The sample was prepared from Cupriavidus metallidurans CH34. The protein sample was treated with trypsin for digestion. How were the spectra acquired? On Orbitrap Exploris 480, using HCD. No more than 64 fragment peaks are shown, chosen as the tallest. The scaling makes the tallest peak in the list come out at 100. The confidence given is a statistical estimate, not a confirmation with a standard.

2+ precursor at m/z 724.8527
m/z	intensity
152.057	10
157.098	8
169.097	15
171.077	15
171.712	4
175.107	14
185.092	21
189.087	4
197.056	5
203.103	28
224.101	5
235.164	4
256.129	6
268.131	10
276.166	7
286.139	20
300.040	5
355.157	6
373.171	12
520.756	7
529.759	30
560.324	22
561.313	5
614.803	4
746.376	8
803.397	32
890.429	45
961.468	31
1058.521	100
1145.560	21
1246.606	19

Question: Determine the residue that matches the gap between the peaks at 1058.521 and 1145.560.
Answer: A difference of 87.039 is observed; it matches serine (S), residue mass 87.032.

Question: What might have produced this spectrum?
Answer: TTTSPASGADNAVTR (very high, 99%)

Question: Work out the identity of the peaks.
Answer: 276.166 -> y2, 746.376 -> y7, 803.397 -> y8, 890.429 -> y9, 961.468 -> y10, 1058.521 -> y11, 529.759 -> y11^2, 1145.560 -> y12, 1246.606 -> y13, 203.103 -> b2, 520.756 -> y11-H2O^2, 614.803 -> y13-H2O^2, 185.092 -> b2-H2O, 286.139 -> b3-H2O, 373.171 -> b4-H2O, 175.107 -> a2, 169.097 -> int(PA), 171.077 -> int(TS-H2O), 189.087 -> int(TS), 256.129 -> int(SPA)

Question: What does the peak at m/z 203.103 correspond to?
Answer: mz=203.103; ion=b2; description=the first 2 residues (TT), charge 1+